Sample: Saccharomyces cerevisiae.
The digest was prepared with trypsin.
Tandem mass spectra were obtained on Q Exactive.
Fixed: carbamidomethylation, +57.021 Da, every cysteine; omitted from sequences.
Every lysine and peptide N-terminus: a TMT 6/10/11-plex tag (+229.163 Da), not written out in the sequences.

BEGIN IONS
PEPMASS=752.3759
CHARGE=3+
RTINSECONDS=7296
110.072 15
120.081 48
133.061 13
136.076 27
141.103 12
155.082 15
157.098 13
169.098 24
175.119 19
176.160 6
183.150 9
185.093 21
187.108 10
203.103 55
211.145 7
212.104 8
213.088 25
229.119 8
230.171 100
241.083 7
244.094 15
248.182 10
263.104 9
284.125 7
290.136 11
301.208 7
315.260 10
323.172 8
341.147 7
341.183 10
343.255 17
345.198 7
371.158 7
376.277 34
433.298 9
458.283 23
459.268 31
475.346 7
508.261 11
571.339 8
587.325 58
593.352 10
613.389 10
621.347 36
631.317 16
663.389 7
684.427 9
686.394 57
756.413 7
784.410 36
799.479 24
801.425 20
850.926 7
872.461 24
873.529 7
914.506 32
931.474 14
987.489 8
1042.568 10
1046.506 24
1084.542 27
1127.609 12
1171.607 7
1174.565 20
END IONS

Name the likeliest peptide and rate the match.
LEDVLDQEPDAGLGN(deam)GGLGR (confidence 0.85)

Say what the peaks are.
ion	m/z
y_1	175.119
y_5	459.268
y_7	631.317
y_9	801.425
y_10	872.461
y_11	987.489
y_12	1084.542
b_1	343.255
b_3	587.325
b_4	686.394
b_5	799.479
b_6	914.506
b_7	1042.568
b_8	1171.607
a_1	315.260
DAG internal	244.094
PDA internal	284.125
PDAG internal	341.147
tag ion	230.171